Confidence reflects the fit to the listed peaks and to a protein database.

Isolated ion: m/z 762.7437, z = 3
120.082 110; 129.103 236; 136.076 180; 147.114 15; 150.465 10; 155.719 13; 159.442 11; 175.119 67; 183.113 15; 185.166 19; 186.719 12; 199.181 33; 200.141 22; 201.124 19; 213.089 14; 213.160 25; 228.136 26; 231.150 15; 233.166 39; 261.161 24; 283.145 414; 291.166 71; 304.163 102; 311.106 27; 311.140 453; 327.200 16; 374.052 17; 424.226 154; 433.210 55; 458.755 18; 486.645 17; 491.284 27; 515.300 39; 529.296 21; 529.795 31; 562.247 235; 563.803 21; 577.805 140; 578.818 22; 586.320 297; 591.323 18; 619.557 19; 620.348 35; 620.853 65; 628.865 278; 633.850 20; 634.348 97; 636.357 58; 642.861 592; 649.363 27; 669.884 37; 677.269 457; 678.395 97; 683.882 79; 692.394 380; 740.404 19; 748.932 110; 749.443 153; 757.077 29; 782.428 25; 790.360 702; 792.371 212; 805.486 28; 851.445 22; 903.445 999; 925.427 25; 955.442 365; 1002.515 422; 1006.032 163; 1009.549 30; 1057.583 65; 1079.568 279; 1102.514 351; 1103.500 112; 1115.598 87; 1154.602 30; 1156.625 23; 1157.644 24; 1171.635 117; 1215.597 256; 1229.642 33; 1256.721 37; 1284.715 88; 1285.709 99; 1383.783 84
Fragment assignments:
| m/z | ion |
|---|---|
| 903.445 | y7 |
| 790.360 | y6 |
| 642.861 | b10²⁺ |
| 677.269 | y5 |
| 1002.515 | y8 |
| 692.394 | b11²⁺ |
| 586.320 | b9²⁺ |
| 1079.568 | y17²⁺ |
| 562.247 | y4 |
| 136.076 | Imm-Y |
| 1006.032 | y16²⁺ |
| 577.805 | b9-NH3²⁺ |
| 1171.635 | b9 |
| 120.082 | Imm-F |
| 748.932 | b12²⁺ |
| 304.163 | y2 |
| 1285.709 | b10 isotope |
| 634.348 | b10-NH3²⁺ |
| 1284.715 | b10 |
| 1115.598 | y9 |
| 1383.783 | b11 |
| 683.882 | b11-NH3²⁺ |
| 175.119 | y1 |
| 1057.583 | b8 |
| 433.210 | y3 |
| 1256.721 | a10 |
| 1229.642 | y10 |
| 1154.602 | b9-NH3 |
| 757.077 | precursor-NH3³⁺ |
| 805.486 | b13²⁺ |
| 228.136 | internal-LN |
| 213.160 | internal-LV |
| 200.141 | internal-LN-CO |
| 529.296 | b8²⁺ |
| 633.850 | b10-H2O²⁺ |
| 185.166 | internal-LV-CO |
Interpretation: KFSVRYYLNLVLIDEEER
Confidence: very strong
Modifications: none | Elemental formula: C105H164N26O31 | Monoisotopic mass: 2285.2056 Da | Share of listed intensity explained: 61% | From protein: Vacuolar protein sorting-associated protein 26B (VPS26B, Q4G0F5) | Taxon: Homo sapiens | Stretches of unproven order: S3-L8

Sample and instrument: The material is from Homo sapiens. Digestion enzyme: trypsin. Fragmented by HCD.